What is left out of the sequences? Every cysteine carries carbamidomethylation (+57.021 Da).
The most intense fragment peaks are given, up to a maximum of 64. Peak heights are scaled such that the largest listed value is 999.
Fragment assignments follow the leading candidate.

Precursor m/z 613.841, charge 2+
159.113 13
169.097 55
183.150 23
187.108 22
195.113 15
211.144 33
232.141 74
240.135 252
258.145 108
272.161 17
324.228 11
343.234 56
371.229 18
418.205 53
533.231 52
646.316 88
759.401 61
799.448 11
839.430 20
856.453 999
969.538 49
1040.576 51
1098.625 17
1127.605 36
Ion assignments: 232.141 (y2) | 418.205 (y4) | 533.231 (y5) | 646.316 (y6) | 759.401 (y7) | 856.453 (y8) | 969.538 (y9) | 1040.576 (y10) | 1127.605 (y11) | 187.108 (b2) | 258.145 (b3) | 371.229 (b4) | 839.430 (y8-NH3) | 169.097 (b2-H2O) | 240.135 (b3-H2O) | 159.113 (a2) | 343.234 (a4) | 183.150 (internal LP-CO) | 211.144 (internal LP) | 272.161 (internal SAL) | 324.228 (internal LPL)
Putative peptide: VSALPLIDADGR
P(correct): 99%
Mods: none | Matched intensity: 98% | Bond coverage: 9 of 11 | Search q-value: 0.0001 | Protein match: Uncharacterized protein LOC113496173 isoform X1 (LOC113496173, A0A7E5VRZ5) | Neutral mass: 1225.667 Da

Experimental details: Organisms in this study: Spodoptera frugiperda and Trichoplusia ni. Conditions of this sample: strain: High Five; material: cells; extract: tryptic peptides, high pH reversed-phase prefractionated; method: MaxQuant Andromeda peak list, HCD FTMS. Peptides were generated by digestion with trypsin. The software merged each recognised isotope cluster into one peak at charge 1.